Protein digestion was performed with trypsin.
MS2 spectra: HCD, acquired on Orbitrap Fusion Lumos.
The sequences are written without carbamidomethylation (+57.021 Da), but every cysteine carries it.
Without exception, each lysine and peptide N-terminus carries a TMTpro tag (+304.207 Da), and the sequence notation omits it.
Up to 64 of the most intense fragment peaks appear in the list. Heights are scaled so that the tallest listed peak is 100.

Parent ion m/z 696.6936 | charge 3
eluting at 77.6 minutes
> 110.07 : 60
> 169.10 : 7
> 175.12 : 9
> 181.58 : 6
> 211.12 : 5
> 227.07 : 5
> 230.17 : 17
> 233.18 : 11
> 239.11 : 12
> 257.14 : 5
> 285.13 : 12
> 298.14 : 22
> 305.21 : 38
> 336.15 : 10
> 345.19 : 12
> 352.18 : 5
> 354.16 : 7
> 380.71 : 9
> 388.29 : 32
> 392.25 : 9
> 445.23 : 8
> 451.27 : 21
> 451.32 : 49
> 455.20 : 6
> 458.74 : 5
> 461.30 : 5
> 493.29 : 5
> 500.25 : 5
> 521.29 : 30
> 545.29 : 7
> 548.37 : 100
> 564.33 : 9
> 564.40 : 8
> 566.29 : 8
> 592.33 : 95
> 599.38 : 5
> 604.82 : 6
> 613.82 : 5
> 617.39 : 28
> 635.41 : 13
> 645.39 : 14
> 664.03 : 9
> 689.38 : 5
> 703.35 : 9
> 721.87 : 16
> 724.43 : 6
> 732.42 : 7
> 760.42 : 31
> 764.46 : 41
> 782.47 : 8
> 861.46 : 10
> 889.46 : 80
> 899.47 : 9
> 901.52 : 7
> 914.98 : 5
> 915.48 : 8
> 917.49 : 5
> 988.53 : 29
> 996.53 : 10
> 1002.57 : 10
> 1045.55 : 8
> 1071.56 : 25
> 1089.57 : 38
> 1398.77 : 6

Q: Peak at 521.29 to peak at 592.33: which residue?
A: The difference is 71.04, which corresponds to alanine (A), residue mass 71.04.

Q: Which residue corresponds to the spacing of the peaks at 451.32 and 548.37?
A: A gap of 97.05 fits proline (P), residue mass 97.05.

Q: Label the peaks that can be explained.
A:
451.32 → y1 +K
548.37 → y2 +P
500.25 → y5^2 +HFS(ph)
392.25 → b1 +S
521.29 → b2 +E
592.33 → b3 +A
689.38 → b4 +P
760.42 → b5 +A
889.46 → b6 +E
988.53 → b7 +V
1089.57 → b8 +T
613.82 → b9^2 +H
617.39 → y3-H3PO4
764.46 → y4-H3PO4
901.52 → y5-H3PO4
451.27 → y5-H3PO4^2
1002.57 → y6-H3PO4
1398.77 → y10-H3PO4
1071.56 → b8-H2O
604.82 → b9-H2O^2
721.87 → b11-H3PO4^2
493.29 → a2
564.33 → a3
732.42 → a5
861.46 → a6
664.03 → parent-H3PO4^3
169.10 → internal AP
211.12 → internal TH-CO
239.11 → internal TH
257.14 → internal HF-CO
285.13 → internal HF
298.14 → internal EAP
110.07 → H immonium
305.21 → intact tag

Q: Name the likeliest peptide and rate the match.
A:
* SEAPAEVTHFS(ph)PK - confident, 99%

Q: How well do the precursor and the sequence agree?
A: The theoretical value, m/z 696.6935, yields a relative error of +0.2 ppm.